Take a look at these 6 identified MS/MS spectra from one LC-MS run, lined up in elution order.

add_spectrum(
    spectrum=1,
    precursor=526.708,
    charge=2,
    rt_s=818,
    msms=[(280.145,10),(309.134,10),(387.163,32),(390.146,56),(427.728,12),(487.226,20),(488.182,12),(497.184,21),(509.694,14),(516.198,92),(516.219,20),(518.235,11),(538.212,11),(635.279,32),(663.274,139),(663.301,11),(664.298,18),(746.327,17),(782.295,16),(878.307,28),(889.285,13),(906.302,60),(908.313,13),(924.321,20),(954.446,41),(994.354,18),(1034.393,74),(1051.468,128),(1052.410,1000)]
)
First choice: RDDEFY[+79.9663]K - 0.98
Theoretical neutral mass: 1051.4012 Da | Intensity explained: 74% | Protein match: Ubiquitin carboxyl-terminal hydrolase 4 (USP4, Q13107) | Organism: Homo sapiens | Measured neutral mass: 1051.401 Da
Marked peaks: 390.146: y2 +Y[+79.9663]K, 387.163: b3 +RDD, 516.198: b4 +E, 663.274: b5 +F, 906.302: b6 +Y[+79.9663], 878.307: y6-H2O, 889.285: b6-NH3, 635.279: a5, 1052.410: parent

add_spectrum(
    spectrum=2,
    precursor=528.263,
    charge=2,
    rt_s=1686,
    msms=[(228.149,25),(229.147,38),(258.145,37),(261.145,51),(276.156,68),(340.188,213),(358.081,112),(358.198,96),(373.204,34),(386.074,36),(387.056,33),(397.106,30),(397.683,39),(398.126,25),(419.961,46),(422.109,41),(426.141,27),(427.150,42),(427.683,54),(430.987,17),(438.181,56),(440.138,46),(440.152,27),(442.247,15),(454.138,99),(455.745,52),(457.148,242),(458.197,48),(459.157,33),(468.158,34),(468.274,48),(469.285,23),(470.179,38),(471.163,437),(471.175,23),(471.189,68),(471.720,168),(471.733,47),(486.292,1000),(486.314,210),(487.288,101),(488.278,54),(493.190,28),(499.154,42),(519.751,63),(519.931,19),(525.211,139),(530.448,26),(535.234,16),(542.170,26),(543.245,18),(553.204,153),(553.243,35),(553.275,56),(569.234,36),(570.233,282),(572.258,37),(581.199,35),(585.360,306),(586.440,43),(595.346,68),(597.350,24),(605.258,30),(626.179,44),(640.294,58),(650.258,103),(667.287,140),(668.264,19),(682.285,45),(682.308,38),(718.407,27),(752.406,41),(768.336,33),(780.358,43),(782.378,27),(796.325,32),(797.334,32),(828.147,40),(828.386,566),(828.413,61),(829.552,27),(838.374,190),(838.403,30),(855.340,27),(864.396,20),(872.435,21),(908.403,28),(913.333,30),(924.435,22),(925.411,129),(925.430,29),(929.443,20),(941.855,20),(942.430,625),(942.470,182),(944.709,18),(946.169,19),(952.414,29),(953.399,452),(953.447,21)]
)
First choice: LNY[+79.9663]VPLEK - 0.99
Theoretical neutral mass: 1054.5100 Da | Intensity explained: 55% | Protein match: Probable ATP-dependent RNA helicase DDX46 (DDX46, Q7L014) | Organism: Homo sapiens | Measured neutral mass: 1054.511 Da
Marked peaks: 276.156: y2 +EK, 486.292: y4 +PL, 585.360: y5 +V, 828.386: y6 +Y[+79.9663], 942.430: y7 +N, 471.720: y7 2+, 471.163: b3 +LNY[+79.9663], 570.233: b4 +V, 667.287: b5 +P, 258.145: y2-H2O, 925.411: y7-NH3, 454.138: b3-NH3, 553.204: b4-NH3, 650.258: b5-NH3, 519.751: parent-NH3 2+, 340.188: PLE internal, 358.081: NY[+79.9663] internal, 457.148: NY[+79.9663]V internal, 553.243: Y[+79.9663]VPL internal

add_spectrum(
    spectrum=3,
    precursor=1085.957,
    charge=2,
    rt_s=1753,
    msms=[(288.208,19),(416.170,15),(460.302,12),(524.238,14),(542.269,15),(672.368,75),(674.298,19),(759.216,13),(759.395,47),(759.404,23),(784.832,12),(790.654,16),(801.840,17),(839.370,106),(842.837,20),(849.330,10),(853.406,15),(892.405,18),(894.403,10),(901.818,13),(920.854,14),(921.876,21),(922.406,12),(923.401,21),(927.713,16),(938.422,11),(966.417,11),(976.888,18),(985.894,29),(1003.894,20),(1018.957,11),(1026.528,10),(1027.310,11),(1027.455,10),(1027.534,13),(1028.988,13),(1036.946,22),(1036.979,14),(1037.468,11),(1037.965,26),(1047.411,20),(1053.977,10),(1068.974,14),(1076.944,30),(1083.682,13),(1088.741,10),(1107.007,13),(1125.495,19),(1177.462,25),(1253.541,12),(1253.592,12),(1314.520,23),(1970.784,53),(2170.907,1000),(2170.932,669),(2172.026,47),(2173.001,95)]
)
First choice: SIEGTADDEEEGVS[+79.9663]PDTAIR - 0.90
Theoretical neutral mass: 2169.8951 Da | Intensity explained: 49% | Protein match: Sister chromatid cohesion protein PDS5 homolog A (PDS5A, Q29RF7) | Organism: Homo sapiens | Measured neutral mass: 2169.899 Da
Marked peaks: 672.368: y6, 839.370: y7 +S[+79.9663], 1253.541: y11, 1970.784: y18, 985.894: y18 2+, 674.298: b7, 1047.411: b10 +DEE, 1026.528: y10-H3PO4, 976.888: y18-H2O 2+, 1314.520: b13-H2O, 1076.944: parent-H2O 2+, 2170.907: parent, 1027.534: y10-H3PO4 isotope

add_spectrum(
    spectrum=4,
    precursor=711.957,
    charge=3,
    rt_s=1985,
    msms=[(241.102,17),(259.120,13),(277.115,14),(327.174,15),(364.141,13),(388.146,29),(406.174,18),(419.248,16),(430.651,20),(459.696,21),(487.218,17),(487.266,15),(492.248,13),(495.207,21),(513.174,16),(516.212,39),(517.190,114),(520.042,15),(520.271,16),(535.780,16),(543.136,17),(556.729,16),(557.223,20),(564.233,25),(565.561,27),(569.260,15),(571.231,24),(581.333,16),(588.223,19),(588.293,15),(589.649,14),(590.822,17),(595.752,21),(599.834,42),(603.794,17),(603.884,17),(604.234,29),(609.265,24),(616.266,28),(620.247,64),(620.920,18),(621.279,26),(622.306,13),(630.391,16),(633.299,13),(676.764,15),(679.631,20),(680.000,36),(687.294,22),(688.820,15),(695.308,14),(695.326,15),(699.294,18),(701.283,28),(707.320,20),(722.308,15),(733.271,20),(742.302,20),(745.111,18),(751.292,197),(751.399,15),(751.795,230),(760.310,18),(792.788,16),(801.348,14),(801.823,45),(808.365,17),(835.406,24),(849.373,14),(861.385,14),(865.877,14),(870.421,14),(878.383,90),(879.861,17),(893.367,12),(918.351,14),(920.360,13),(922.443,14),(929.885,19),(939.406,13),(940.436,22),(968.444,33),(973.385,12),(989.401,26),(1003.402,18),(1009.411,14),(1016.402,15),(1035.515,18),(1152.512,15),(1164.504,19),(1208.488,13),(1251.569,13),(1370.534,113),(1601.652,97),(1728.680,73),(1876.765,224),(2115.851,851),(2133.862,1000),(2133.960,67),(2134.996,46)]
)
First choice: QEFEVMEDHAGTY[+79.9663]GLGDR - 0.90
Theoretical neutral mass: 2132.8511 Da | Intensity explained: 45% | Protein match: Microtubule-associated protein tau (MAPT, P10636) | Organism: Homo sapiens | Measured neutral mass: 2132.849 Da
Marked peaks: 760.310: y6, 459.696: y8 2+ +GT, 989.401: y9 +A, 495.207: y9 2+, 1370.534: y12 +EDH, 751.292: y13 2+ +M, 1876.765: y16 +FEV, 1003.402: y17 2+ +E, 633.299: b5, 893.367: b7 +ME, 742.302: y6-H2O, 676.764: y12-H2O 2+, 929.885: y16-H2O 2+, 388.146: b3-NH3, 516.212: b4-H2O, 517.190: b4-NH3, 616.266: b5-NH3, 564.233: b9-H2O 2+, 2133.862: parent, 751.795: y13 2+ isotope

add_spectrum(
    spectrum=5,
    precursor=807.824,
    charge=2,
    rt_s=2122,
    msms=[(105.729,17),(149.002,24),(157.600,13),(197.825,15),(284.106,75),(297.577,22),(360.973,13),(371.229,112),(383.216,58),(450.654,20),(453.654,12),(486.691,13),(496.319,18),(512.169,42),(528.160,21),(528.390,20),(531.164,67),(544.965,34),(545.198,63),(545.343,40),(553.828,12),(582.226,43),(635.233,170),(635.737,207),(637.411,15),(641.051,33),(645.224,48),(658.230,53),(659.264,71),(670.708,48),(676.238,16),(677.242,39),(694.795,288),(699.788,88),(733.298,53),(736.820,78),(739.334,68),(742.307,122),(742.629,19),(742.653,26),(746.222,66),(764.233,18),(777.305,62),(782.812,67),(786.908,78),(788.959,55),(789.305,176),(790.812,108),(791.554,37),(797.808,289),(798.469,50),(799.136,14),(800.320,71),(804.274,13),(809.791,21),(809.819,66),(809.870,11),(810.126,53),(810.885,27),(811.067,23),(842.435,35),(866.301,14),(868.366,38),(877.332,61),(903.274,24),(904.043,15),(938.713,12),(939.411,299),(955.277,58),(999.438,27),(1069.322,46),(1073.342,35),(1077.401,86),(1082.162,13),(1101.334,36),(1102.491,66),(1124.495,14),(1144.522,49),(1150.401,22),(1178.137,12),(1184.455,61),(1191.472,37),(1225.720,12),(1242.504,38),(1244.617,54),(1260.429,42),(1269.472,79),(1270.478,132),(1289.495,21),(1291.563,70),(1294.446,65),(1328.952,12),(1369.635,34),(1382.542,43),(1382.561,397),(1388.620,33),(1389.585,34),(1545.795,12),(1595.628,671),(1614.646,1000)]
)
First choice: MTLSY[+79.9663]AEY[+79.9663]LAHR - 0.98
Theoretical neutral mass: 1613.6350 Da | Intensity explained: 36% | Protein match: Nuclear protein AMMECR1 (AMMECR1, Q9Y4X0) | Organism: Homo sapiens | Measured neutral mass: 1613.633 Da
Marked peaks: 383.216: y3 +AHR, 739.334: y5 +Y[+79.9663]L, 868.366: y6 +E, 939.411: y7 +A, 1269.472: y9 +SY[+79.9663], 635.233: y9 2+, 1382.561: y10 +L, 742.307: y11 2+ +T, 676.238: b5, 733.298: y11-H2O 2+, 658.230: b5-H2O, 1101.334: b8-H2O, 1614.646: parent, 635.737: y9 2+ isotope

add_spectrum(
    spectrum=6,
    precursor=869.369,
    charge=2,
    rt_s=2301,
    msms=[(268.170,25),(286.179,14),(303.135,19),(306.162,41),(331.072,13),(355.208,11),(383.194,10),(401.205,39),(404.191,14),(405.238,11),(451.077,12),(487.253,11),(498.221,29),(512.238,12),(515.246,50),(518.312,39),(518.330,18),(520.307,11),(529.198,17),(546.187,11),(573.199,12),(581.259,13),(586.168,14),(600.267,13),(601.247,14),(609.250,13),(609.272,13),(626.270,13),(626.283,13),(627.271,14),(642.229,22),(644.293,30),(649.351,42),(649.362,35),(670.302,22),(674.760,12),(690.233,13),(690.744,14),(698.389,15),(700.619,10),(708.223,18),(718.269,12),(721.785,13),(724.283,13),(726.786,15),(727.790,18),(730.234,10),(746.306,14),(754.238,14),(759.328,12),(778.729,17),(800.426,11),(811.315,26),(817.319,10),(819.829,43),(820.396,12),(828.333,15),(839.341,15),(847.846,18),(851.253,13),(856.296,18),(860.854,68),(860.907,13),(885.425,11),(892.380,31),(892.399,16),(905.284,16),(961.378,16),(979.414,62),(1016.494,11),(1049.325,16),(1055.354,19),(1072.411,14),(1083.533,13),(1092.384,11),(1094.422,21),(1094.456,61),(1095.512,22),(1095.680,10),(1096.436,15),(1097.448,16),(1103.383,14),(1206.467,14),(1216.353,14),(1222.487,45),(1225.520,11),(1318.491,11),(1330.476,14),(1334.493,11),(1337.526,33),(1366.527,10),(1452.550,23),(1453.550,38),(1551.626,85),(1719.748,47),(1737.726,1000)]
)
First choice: VSVDNEDSY[+79.9663]MLVMR - 0.99
Theoretical neutral mass: 1736.7151 Da | Intensity explained: 65% | Protein match: Phosphatidylinositol 5-phosphate 4-kinase type-2 gamma (PIP4K2C, Q8TBX8) | Organism: Homo sapiens | Measured neutral mass: 1736.723 Da
Marked peaks: 306.162: y2 +MR, 518.312: y4 +LV, 649.351: y5 +M, 892.380: y6 +Y[+79.9663], 979.414: y7 +S, 1094.456: y8 +D, 1337.526: y10 +NE, 1452.550: y11 +D, 726.786: y11 2+, 1551.626: y12 +V, 819.829: y13 2+ +S, 286.179: b3 +VSV, 401.205: b4 +D, 515.246: b5 +N, 644.293: b6 +E, 759.328: b7 +D, 1206.467: y9-NH3, 718.269: y11-NH3 2+, 811.315: y13-NH3 2+, 268.170: b3-H2O, 383.194: b4-H2O, 498.221: b5-NH3, 626.283: b6-H2O, 627.271: b6-NH3, 828.333: b8-H2O, 487.253: a5, 860.854: parent-NH3 2+, 1737.726: parent, 1453.550: y11 isotope

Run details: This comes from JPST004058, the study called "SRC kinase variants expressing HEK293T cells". The sample material stems from Homo sapiens. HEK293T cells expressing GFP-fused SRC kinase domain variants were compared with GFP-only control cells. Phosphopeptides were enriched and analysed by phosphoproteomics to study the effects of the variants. The sample: strain: HEK293T; material: cell lysate; extract: TiO2 phosphopeptide enrichment. The digest was prepared with trypsin.